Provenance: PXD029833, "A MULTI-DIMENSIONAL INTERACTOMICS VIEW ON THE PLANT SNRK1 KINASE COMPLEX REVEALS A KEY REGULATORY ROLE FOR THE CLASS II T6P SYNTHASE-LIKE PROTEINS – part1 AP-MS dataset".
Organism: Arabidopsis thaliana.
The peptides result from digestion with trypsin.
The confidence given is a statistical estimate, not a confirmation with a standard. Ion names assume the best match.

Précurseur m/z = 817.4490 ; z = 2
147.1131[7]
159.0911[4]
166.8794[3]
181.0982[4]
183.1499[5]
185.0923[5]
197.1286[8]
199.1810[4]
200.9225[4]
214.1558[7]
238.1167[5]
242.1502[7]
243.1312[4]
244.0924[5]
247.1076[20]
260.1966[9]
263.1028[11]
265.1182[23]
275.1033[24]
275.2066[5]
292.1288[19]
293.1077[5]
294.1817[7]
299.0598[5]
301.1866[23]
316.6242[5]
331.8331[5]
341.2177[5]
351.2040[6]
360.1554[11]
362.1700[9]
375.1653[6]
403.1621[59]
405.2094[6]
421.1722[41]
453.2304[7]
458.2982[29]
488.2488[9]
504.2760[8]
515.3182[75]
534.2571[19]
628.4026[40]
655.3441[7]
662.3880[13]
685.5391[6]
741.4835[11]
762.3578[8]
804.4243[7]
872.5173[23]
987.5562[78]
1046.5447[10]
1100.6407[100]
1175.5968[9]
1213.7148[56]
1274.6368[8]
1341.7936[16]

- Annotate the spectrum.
  147.11 [y1 +K], 260.20 [y2 +L], 458.30 [y4 +PT], 515.32 [y5 +G], 628.40 [y6 +I], 741.48 [y7 +L], 872.52 [y8 +M], 987.56 [y9 +D], 1100.64 [y10 +I], 1213.71 [y11 +I], 1341.79 [y12 +Q], 293.11 [b2 +EY], 421.17 [b3 +Q], 534.26 [b4 +I], 762.36 [b6 +ID], 662.39 [y12-H2O++], 275.10 [b2-H2O], 403.16 [b3-H2O], 265.12 [a2], 214.16 [internal QI-CO], 242.15 [internal QI], 292.13 [internal YQ]

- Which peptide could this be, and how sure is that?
  EYQIIDMLIGPTLK, probability 0.99

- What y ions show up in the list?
  y1, y2, y4, y5, y6, y7, y8, y9, y10, y11 and y12.